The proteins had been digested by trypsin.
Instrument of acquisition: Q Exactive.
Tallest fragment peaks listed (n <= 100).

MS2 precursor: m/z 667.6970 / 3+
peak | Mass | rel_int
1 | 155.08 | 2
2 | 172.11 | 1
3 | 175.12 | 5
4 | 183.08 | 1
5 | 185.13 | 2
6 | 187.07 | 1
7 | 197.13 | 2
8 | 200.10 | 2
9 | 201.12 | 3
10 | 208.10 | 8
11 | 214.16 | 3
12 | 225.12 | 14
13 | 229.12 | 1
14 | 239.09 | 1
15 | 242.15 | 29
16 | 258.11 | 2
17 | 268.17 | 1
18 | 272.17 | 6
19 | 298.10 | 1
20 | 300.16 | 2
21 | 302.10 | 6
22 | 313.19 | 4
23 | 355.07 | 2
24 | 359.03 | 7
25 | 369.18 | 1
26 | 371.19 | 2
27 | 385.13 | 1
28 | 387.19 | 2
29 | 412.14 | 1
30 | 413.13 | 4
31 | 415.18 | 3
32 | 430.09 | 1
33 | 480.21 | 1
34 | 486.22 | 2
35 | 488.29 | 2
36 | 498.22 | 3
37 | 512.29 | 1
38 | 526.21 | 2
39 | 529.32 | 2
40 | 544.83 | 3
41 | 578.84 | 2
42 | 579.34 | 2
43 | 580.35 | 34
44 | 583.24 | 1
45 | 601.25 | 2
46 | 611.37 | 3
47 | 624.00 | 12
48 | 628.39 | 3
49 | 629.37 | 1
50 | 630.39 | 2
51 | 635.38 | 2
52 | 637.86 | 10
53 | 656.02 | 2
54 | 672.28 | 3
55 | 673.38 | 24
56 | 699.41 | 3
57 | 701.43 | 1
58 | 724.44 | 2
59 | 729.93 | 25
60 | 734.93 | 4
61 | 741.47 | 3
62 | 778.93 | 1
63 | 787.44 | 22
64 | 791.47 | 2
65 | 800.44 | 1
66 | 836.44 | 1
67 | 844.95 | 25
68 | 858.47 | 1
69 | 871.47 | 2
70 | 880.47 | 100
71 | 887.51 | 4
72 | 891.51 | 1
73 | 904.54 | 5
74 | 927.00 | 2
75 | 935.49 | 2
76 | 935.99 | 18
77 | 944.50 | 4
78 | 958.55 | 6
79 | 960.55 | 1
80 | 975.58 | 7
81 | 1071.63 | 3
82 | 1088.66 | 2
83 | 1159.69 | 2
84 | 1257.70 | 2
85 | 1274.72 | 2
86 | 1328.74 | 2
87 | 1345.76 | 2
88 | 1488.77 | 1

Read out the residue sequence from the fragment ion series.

With a charge of 3+, the precursor at m/z 667.6970 amounts to 2000.069 Da as a neutral molecule.

y series, read from the C-terminus, starting from water plus a proton (19.018):
y1 175.12: +156.10 = R
y2 272.17: +97.05 = P
y4 529.32: +257.15 = a gap (could be E + K, or R + T, in either order)
y5 628.39: +99.07 = V
y6 741.47: +113.08 = L/I
y7 904.54: +163.07 = Y
y8 975.58: +71.04 = A
y9 1088.66: +113.08 = L/I
y10 1159.69: +71.03 = A
y11 1274.72: +115.03 = D
y12 1345.76: +71.04 = A
Taking the last y ion from MH+ leaves 655.32 = an unresolved gap

b series, read from the N-terminus, starting from a proton (1.007):
b2 242.15: +241.14 = a gap (could be L/I + Q, in either order)
b3 313.19: +71.04 = A

b 313.19 plus y 1345.76 differs from the neutral mass plus two protons by 343.13 = an unresolved gap

Putting the steps together: {241.14}A{343.13}ADALAYLV{257.15}PR. This is not a full sequence. Leu and Ile weigh the same, so both are written L.

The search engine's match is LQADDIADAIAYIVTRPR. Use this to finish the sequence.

- LQ: calculated 241.143, observed 241.14
- DDI: calculated 343.138, observed 343.13
- TR: calculated 257.149, observed 257.15
Whole peptide: calculated 2000.069 Da, measured 2000.069.

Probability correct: 0.99
Fragment ions: int. QA-CO at 172.11 | y1+ at 175.12 | int. IA at 185.13 | int. AD at 187.07 | int. QA at 200.10 | int. VT at 201.12 | a2+ at 214.16 | b2-NH3+ at 225.12 | int. DI at 229.12 | b2+ at 242.15 | int. ADA at 258.11 | y2+ at 272.17 | int. DIA at 300.16 | int. ADD at 302.10 | b3+ at 313.19 | int. IADA at 371.19 | int. ADDI at 415.18 | y8++ at 488.29 | y4-NH3+ at 512.29 | b5-NH3+ at 526.21 | y4+ at 529.32 | y9++ at 544.83 | y10++ at 580.35 | y5-NH3+ at 611.37 | y5+ at 628.39 | y11++ at 637.86 | y12++ at 673.38 | y6-NH3+ at 724.44 | y13++ at 729.93 | y6+ at 741.47 | y14-NH3++ at 778.93 | y14++ at 787.44 | y15-NH3++ at 836.44 | y15++ at 844.95 | y16-H2O++ at 871.47 | y16++ at 880.47 | y7-NH3+ at 887.51 | y7+ at 904.54 | y17-H2O++ at 935.49 | y17-NH3++ at 935.99 | y17++ at 944.50 | y8-NH3+ at 958.55 | y8+ at 975.58 | y9-NH3+ at 1071.63 | y9+ at 1088.66 | y10+ at 1159.69 | y11-NH3+ at 1257.70 | y11+ at 1274.72 | y12-NH3+ at 1328.74 | y12+ at 1345.76